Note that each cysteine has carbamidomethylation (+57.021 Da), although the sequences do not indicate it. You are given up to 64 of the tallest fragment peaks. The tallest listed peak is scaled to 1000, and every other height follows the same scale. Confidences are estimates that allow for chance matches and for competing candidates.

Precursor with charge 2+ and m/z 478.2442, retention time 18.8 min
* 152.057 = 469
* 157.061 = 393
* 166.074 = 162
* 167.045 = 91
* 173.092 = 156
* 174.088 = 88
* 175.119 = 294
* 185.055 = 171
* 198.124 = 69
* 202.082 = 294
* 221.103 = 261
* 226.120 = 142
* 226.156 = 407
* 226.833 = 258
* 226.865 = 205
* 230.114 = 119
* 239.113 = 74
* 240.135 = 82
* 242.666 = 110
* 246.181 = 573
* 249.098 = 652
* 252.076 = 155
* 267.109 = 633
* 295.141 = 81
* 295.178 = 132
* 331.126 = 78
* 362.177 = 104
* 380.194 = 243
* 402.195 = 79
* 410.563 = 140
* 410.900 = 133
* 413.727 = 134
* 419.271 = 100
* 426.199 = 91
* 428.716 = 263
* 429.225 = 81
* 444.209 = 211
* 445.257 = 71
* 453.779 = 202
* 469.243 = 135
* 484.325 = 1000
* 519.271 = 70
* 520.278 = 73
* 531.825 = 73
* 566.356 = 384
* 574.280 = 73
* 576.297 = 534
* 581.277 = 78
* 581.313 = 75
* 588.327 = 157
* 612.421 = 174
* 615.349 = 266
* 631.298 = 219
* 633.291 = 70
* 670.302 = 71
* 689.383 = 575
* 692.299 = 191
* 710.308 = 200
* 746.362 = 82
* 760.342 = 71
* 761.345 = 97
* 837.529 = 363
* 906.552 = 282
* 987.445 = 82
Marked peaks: 239.113 a2, 246.181 y2, 249.098 b2-H2O, 267.109 b2, 331.126 int GTGD, 362.177 b3-H2O, 380.194 b3, 413.727 y8++, 469.243 prec-H2O++, 519.271 y5, 576.297 y6, 689.383 y7, 692.299 b7-H2O, 710.308 b7
Suggested sequence: EHLGTGDVK
Estimated probability: 99%
Mods: none; Calculated mass: 954.4771 Da; Matched intensity: 31%; From protein: 2-oxoglutarate dehydrogenase E1 component (sucA, P0AFG5); Observed mass: 954.474 Da

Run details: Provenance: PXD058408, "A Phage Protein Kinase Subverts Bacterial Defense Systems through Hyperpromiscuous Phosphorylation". The biological source of the sample is Escherichia coli. Recorded for this sample: material: cells. For digestion, trypsin was used. Fragmented by HCD.